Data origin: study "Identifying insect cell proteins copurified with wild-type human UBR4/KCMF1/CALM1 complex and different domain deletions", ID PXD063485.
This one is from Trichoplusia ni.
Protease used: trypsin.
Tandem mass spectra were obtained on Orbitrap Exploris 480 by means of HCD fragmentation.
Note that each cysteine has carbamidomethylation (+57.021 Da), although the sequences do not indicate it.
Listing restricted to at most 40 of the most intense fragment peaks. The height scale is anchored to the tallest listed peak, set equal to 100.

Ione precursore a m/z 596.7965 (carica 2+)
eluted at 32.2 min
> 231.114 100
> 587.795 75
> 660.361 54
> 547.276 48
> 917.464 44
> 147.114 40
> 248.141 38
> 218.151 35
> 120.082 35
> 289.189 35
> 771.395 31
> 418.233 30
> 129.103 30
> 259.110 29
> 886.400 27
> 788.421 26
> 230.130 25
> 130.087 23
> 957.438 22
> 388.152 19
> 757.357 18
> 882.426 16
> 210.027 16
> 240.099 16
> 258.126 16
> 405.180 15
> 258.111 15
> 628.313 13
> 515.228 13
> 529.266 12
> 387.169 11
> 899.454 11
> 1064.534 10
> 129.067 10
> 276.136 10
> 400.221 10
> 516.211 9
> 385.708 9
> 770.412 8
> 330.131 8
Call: QFEQLEEAAK
Probability correct: 99%
Molecular formula: C52H81N13O19 | Theoretical neutral mass: 1191.5772 Da | Precursor mass error: +1.1 ppm | Matched intensity: 83% | Protein: Kinesin-like protein KIF20B isoform X1 (LOC113499871, A0A7E5W7P1) | Taxon: Trichoplusia ni | Precursor neutral mass: 1191.578 Da | Order taken from the database: none
Interpreted peaks:
mz,ion
147.114,y1
218.151,y2
289.189,y3
418.233,y4
547.276,y5
660.361,y6
788.421,y7
917.464,y8
1064.534,y9
276.136,b2
405.180,b3
129.103,y1-18
130.087,y1-17
400.221,y4-18
529.266,y5-18
770.412,y7-18
771.395,y7-17
385.708,y7-18^2+
899.454,y8-18
258.126,b2-18
259.110,b2-17
387.169,b3-18
388.152,b3-17
515.228,b4-18
516.211,b4-17
628.313,b5-18
757.357,b6-18
886.400,b7-18
957.438,b8-18
248.141,a2
587.795,prec-18^2+
240.099,EQ-18 internal
258.111,EQ internal
330.131,EEA internal
120.082,Imm-F